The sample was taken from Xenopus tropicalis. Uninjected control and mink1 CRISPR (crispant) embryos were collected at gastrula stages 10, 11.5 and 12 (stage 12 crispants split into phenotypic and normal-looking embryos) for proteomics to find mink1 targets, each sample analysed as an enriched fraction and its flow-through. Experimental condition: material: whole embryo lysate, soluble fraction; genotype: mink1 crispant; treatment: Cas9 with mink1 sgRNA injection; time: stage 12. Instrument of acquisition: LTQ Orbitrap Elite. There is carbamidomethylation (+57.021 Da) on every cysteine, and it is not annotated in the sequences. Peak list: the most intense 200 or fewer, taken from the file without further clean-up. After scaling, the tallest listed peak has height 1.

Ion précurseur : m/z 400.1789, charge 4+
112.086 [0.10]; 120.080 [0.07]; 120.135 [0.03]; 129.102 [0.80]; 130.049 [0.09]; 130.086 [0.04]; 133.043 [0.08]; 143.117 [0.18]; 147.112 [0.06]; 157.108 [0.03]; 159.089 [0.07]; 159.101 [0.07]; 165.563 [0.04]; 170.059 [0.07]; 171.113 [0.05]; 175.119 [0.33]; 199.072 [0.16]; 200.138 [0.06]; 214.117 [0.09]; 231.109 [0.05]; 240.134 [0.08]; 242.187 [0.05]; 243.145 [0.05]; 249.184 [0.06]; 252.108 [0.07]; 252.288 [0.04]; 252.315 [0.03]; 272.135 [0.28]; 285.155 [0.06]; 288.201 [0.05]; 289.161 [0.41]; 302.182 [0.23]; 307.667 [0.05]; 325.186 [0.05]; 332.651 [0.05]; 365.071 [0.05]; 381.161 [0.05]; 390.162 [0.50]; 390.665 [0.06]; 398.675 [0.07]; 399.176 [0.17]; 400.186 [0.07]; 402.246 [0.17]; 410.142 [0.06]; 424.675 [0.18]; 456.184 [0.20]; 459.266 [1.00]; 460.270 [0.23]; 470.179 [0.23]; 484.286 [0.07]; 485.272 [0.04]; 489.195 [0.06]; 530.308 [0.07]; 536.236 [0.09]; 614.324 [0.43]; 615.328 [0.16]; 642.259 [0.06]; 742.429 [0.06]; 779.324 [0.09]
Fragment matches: 175.119 -> y1; 289.161 -> y2; 402.246 -> y3; 459.266 -> y4; 530.308 -> y5; 252.108 -> b2; 536.236 -> b4; 332.651 -> b5++; 779.324 -> b6; 390.162 -> b6++; 470.179 -> b7++; 157.108 -> y1-H2O; 272.135 -> y2-NH3; 381.161 -> b3-H2O; 143.117 -> internal-GL-CO; 171.113 -> internal-GL; 285.155 -> internal-GLN; 399.176 -> internal-NFH; 112.086 -> imm(R-NH3); 120.080 -> imm(F); 133.043 -> imm(C(cam)); 390.665 -> b6++ isotope; 400.186 -> internal-NFH isotope; 460.270 -> y4 isotope
Candidates, best first:
* HNFHQDCEAGLNR (99%)
Mods: only the fixed ones
Calculated mass: 1596.6852 Da
Share of listed intensity explained: 54%